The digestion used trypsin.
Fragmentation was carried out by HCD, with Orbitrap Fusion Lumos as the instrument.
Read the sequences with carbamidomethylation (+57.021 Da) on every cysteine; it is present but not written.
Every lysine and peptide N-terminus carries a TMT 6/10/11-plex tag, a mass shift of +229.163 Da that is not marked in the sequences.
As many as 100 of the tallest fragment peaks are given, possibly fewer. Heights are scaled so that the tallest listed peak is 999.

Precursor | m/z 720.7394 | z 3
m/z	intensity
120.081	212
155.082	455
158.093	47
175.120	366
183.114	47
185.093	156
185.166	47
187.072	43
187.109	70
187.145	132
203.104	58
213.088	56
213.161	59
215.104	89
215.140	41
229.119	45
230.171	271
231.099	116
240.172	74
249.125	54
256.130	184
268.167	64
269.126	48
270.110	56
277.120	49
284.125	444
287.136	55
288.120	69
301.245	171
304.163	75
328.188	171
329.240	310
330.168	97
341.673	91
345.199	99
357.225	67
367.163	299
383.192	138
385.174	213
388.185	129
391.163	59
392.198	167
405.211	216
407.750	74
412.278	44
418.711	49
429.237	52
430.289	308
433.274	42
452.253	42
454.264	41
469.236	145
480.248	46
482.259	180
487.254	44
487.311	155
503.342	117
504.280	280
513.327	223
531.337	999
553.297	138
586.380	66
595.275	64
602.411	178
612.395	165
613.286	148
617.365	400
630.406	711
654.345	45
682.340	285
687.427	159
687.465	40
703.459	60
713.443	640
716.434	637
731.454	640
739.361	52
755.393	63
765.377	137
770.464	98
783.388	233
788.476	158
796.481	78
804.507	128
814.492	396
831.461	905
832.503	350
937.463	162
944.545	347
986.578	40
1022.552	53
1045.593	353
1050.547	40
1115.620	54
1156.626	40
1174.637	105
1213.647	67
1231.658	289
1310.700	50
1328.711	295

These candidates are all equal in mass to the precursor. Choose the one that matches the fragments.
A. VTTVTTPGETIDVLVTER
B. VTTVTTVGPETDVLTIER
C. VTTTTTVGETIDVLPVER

(A)

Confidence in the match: 99%
Marked peaks: b3 at 531.337, y7 at 831.461, b4 at 630.406, b5 at 731.454, b5-H2O at 713.443, y6 at 716.434, PG internal at 155.082, PGE internal at 284.125, y5 at 617.365, b6-H2O at 814.492, y1 at 175.120, y9 at 1045.593, b6 at 832.503, y8 at 944.545, b1 at 329.240, b2 at 430.289, y12 at 1328.711, y11 at 1231.658, y4 at 504.280, intact tag at 230.171, b3-H2O at 513.327, y3 at 405.211, TPGE internal at 385.174, TPG internal at 256.130, a4 at 602.411, IDV internal at 328.188, a1 at 301.245, b4-H2O at 612.395, TT-H2O internal at 185.093, PGETID internal at 613.286, TI-CO internal at 187.145, y3-NH3 at 388.185, a6 at 804.507, a3 at 503.342, ET internal at 231.099, y10 at 1174.637, TID internal at 330.168, DV internal at 215.104, y2 at 304.163, DV-CO internal at 187.109, GET internal at 288.120, y11-H2O at 1213.647, a5 at 703.459, VL internal at 213.161, TT internal at 203.104, GET-H2O internal at 270.110, ET-H2O internal at 213.088, y2-NH3 at 287.136, b9 at 1115.620, TIDV internal at 429.237, y12-H2O at 1310.700, y1-NH3 at 158.093, VL-CO internal at 185.166, ID internal at 229.119, y4-NH3 at 487.254, b2-H2O at 412.278, GE internal at 187.072, TI internal at 215.140, y10-H2O at 1156.626, b8 at 986.578